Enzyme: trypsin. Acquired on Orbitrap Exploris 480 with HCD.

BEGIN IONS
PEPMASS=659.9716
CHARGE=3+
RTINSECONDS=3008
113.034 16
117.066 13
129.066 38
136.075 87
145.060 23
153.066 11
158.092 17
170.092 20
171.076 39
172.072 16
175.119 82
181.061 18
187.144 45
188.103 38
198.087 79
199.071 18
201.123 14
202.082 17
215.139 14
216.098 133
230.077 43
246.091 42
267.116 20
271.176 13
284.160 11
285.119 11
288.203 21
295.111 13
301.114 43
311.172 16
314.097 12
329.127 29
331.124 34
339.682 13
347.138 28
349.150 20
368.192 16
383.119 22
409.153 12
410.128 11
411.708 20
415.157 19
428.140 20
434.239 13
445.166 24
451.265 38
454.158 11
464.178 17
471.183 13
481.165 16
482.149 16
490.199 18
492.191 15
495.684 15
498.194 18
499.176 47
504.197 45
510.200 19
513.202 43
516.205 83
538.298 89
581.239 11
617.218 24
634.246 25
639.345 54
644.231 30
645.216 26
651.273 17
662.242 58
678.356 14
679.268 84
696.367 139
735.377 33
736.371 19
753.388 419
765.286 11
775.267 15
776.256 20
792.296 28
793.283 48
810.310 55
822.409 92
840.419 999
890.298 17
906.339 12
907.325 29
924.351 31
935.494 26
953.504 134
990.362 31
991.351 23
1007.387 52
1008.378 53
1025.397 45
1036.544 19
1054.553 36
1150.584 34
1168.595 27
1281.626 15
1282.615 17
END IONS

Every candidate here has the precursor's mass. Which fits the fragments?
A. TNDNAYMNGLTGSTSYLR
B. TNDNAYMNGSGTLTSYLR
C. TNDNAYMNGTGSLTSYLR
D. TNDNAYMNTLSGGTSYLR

(D)

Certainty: 99%
Peak assignments: y8 (840.419) | y7 (753.388) | y6 (696.367) | y9 (953.504) | b2 (216.098) | y8-H2O (822.409) | y4 (538.298) | Imm-Y (136.075) | b6 (679.268) | b5 (516.205) | y1 (175.119) | b2-H2O (198.087) | b6-NH3 (662.242) | b7 (810.310) | y5 (639.345) | b9-NH3 (1008.378) | b9-H2O (1007.387) | b7-NH3 (793.283) | b5-NH3 (499.176) | b9 (1025.397) | int TL-CO (187.144) | int DNA (301.114) | int ND (230.077) | int MN (246.091) | y3 (451.265) | a2 (188.103) | y10 (1054.553) | y11-H2O (1150.584) | b3 (331.124) | y7-H2O (735.377) | b8 (924.351) | b8-NH3 (907.325) | int MNT-H2O (329.127) | int MNT (347.138) | b7-H2O (792.296) | y11 (1168.595) | y9-H2O (935.494) | b4 (445.166) | int SG (145.060) | y2 (288.203) | int YM-CO (267.116) | y8-H2O(2+) (411.708) | int NAY (349.150) | b4-NH3 (428.140) | y10-H2O (1036.544) | int YMNT (510.200) | int NDNA (415.157) | b5-H2O (498.194) | b2-NH3 (199.071) | y12-NH3 (1282.615) | y1-NH3 (158.092) | int SGG (202.082) | a6 (651.273) | int DNAY (464.178) | y7-H2O(2+) (368.192) | y5-H2O(2+) (311.172) | y12-H2O (1281.626) | int LS (201.123) | y6-H2O (678.356) | int TL (215.139) | y2-NH3 (271.176) | y3-NH3 (434.239) | int SG-CO (117.066) | y6-H2O(2+) (339.682) | int YM (295.111) | b3-NH3 (314.097) | b8-H2O (906.339) | int YMN (409.153)